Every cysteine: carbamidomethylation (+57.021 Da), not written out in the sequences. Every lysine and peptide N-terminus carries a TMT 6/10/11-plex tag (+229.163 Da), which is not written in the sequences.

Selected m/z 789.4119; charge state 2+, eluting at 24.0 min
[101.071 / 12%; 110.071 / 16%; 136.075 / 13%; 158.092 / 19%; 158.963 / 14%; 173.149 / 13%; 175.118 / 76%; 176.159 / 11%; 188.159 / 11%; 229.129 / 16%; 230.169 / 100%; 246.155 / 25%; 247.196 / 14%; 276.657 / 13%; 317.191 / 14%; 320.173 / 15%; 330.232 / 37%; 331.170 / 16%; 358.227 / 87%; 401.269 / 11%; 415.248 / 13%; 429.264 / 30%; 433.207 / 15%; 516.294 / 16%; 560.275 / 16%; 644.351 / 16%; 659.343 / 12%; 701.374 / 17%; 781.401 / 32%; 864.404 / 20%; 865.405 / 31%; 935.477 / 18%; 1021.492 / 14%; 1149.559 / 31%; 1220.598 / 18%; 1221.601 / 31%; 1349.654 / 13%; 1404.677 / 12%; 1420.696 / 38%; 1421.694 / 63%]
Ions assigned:
y1 175.118
y2 246.155
y3 317.191
y11 1149.559
y12 1220.598
b1 358.227
b2 429.264
b3 516.294
b4 644.351
b5 701.374
b6 864.404
y1-NH3 158.092
y2-NH3 229.129
a1 330.232
a2 401.269
immonium Q 101.071
whole tag 230.169
Top hit: QASQGM[Dioxidation]VGQLAAR
Estimated confidence: high
Molecular formula: C61[13C]4H113N20[15N]O22S
Mass error: -6.4 ppm
Intensity explained: 55%
Bond coverage: 9 of 12
Protein match: RuvB-like 2 (Ruvbl2, Q9WTM5)
Residues: 41-53
Organism: Mus musculus
Precursor neutral mass: 1576.809 Da
Order not shown by the fragments: V7-L10

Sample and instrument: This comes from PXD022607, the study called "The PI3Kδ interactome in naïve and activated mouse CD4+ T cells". Species of origin: Mus musculus. Experimental condition: material: CD4+ T cell blasts; extract: streptavidin affinity purification; mixed: p110δ-AviTag vs control pull-down, unstimulated vs TCR-stimulated. The protease here was trypsin. Instrument and fragmentation method: Q Exactive Plus, HCD.